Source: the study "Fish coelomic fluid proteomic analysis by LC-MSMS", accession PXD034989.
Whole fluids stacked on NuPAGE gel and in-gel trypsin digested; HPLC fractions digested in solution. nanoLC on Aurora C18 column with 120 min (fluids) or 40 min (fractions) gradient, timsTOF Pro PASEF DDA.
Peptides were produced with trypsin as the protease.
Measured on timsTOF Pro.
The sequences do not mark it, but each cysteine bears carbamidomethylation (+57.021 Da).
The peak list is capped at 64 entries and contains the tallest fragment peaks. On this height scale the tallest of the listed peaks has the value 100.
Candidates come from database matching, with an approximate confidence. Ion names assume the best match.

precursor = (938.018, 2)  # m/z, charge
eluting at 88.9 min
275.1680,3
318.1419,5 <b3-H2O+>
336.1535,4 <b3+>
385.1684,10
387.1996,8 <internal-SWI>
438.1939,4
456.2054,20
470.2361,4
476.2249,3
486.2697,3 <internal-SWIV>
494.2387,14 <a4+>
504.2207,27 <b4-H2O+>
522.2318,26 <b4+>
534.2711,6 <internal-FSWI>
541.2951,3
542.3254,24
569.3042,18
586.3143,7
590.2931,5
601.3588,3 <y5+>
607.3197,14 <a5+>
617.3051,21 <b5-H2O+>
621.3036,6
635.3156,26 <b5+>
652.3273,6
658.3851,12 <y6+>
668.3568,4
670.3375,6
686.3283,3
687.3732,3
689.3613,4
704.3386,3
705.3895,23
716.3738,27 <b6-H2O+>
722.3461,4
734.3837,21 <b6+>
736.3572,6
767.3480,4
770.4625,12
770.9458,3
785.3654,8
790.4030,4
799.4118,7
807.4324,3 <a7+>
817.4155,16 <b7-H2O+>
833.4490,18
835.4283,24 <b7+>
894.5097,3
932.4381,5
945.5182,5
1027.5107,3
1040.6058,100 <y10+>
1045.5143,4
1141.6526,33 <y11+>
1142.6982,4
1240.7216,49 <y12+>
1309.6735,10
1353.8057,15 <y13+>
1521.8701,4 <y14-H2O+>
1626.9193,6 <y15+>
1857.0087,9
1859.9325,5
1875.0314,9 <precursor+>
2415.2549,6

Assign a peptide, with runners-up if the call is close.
{"TFSWIVTPTALGQVNLK": "99%"}

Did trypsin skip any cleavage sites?
There are none.

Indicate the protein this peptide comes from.
Alpha-2-macroglobulin-like (LOC116038854, A0A8C9Y2E2, Sander lucioperca), residues 886 to 902.

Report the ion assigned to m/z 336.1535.
The ion observed at m/z 336.1535 is b3+. It represents the first 3 residues (TFS), charge 1+.

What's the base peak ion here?
The peak at m/z 1040.6058 is the ion y10+, which here means the last 10 residues (PTALGQVNLK), charge 1+.